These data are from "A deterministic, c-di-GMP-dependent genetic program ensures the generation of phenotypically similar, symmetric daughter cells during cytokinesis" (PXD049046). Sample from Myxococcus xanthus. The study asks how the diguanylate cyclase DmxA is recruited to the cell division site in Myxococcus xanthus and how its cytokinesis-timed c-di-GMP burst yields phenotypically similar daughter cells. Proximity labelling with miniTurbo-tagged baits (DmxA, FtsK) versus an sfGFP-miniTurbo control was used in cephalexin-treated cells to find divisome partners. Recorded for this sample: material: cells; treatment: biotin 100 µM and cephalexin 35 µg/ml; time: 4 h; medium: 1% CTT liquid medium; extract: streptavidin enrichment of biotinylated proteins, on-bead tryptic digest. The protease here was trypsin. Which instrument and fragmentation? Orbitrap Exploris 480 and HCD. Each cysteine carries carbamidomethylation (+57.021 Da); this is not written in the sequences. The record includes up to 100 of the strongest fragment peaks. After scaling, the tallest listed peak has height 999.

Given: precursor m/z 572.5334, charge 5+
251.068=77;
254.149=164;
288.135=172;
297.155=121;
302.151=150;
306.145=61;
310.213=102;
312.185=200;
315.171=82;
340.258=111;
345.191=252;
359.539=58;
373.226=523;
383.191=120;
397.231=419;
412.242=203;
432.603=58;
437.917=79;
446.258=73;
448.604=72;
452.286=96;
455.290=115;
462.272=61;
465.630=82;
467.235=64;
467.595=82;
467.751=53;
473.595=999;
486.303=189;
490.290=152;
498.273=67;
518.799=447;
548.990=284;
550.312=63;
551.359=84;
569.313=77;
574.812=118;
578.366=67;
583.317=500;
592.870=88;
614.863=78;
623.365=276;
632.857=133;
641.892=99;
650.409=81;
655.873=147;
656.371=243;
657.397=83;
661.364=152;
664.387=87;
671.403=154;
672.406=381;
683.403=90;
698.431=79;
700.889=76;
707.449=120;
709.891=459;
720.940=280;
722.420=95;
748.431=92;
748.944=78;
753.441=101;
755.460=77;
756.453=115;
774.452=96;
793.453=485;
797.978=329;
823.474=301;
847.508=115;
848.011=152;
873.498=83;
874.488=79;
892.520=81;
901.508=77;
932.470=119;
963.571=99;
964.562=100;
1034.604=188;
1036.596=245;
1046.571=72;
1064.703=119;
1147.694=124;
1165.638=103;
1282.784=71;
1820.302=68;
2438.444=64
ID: GTFANIRLKNLLVPGVEGGVTVHIPTR
Est. probability: 99%
Mass error: +0.6 ppm
Share of listed intensity explained: 52%
Backbone bonds with an ion: 15 of 26
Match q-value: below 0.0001
Observed mass: 2857.631 Da
Assigned peaks: 254.15 (VPG internal); 288.14 (b3-H2O); 306.15 (b3); 310.21 (LVP internal); 312.19 (y5(2+)); 373.23 (y3); 383.19 (PGVE internal); 412.24 (y7(2+)); 473.60 (y14(3+)); 486.30 (y4); 490.29 (y9(2+)); 518.80 (y10(2+)); 574.81 (y11-NH3(2+)); 583.32 (y11(2+)); 614.86 (b11(2+)); 623.37 (y5); 632.86 (y12(2+)); 661.36 (y13(2+)); 671.40 (b12(2+)); 700.89 (y14-H2O(2+)); 709.89 (y14(2+)); 720.94 (b13(2+)); 722.42 (y6); 797.98 (b15(2+)); 823.47 (y7); 847.51 (b16(2+)); 848.01 (b16(2+)+i); 873.50 (b8); 1036.60 (y10); 1165.64 (y11)